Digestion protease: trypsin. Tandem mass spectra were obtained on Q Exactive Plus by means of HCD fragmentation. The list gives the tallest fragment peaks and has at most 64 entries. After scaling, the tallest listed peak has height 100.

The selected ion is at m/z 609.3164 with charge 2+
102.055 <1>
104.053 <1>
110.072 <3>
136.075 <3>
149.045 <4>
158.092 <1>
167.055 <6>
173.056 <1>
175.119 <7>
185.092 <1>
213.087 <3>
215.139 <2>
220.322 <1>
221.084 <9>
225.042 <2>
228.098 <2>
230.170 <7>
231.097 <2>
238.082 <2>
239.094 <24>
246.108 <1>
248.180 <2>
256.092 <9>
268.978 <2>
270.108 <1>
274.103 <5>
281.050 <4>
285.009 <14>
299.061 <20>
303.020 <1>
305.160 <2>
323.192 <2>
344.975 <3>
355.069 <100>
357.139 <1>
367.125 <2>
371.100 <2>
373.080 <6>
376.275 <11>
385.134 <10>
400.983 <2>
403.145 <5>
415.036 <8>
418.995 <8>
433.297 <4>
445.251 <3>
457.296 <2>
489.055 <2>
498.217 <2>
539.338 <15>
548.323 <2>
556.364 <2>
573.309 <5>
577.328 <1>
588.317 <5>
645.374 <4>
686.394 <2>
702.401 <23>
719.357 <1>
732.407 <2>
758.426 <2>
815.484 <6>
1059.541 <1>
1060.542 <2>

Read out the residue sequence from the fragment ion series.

The uncharged mass of the precursor at m/z 609.3164 (2+) is 1216.618 Da.

y ladder as read from the C-terminus, with water plus a proton (19.018) as the base:
y1 376.275: +357.257 = K(+229.16)
y2 539.338: +163.063 = Y
y3 702.401: +163.063 = Y
y4 815.484: +113.083 = L/I
Last y ion to MH+: 402.14 = a gap, left open

b series | from N-terminus | start H+ (1.007):
b2 173.056: +172.049 = a gap that fits D + G (order open)
b3 274.103: +101.047 = T
b4 403.145: +129.042 = E

These steps get as far as [gap 172.049]TELYYK(+229.16), leaving the gaps open. L = Leu or Ile.

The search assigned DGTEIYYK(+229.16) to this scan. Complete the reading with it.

DG weighs 172.048, for the gap of 172.049.
Peptide mass: 1216.618 Da (calculated).

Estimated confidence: confident, 99%
Fragment matches: 102.055 = Imm-E; 136.075 = Imm-Y; 173.056 = b2+; 230.170 = whole tag; 246.108 = a3+; 256.092 = b3-H2O+; 274.103 = b3+; 376.275 = y1+; 385.134 = b4-H2O+; 403.145 = b4+; 498.217 = b5-H2O+; 539.338 = y2+; 702.401 = y3+; 815.484 = y4+